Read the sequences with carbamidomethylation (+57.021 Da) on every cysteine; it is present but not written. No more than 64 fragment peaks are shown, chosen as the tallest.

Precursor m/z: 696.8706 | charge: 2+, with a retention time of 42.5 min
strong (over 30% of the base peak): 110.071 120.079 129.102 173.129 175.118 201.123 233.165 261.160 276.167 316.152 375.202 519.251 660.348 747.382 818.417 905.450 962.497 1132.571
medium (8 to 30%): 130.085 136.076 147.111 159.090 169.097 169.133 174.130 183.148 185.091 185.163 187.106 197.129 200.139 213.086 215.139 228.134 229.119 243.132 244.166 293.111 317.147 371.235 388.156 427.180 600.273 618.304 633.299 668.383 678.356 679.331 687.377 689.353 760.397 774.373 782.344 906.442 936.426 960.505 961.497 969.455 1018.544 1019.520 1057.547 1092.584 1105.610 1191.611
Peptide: FLNLSASPSMAVR, 99%
Elemental formula: C61H101N17O18S
Share of listed intensity explained: 31%
Bonds covered: 7 of 12
Organism: Bos taurus
Neutral mass: 1391.727 Da
Order not fixed by the main ion series: F1-L2, P8-V12
Peak labels:
905.450 → y9
233.165 → a2
818.417 → y8
120.079 → imm(F)
747.382 → y7
1132.571 → y11
375.202 → b3
175.118 → y1
660.348 → y6
261.160 → b2
1018.544 → y10
Probable co-eluting peptide: IETDHWPGPPSLAAVGADTR [z=3] - b2 243.132, y2 276.167, y5 519.251, y7 689.353, y8 760.397, b6 782.344, b8 936.426, y10 960.505

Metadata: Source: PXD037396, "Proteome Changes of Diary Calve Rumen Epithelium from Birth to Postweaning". Sample species: Bos taurus. Experimental condition: strain: Holstein; material: rumen epithelium. The digestion used trypsin. MS2 spectra: HCD, acquired on Q Exactive HF.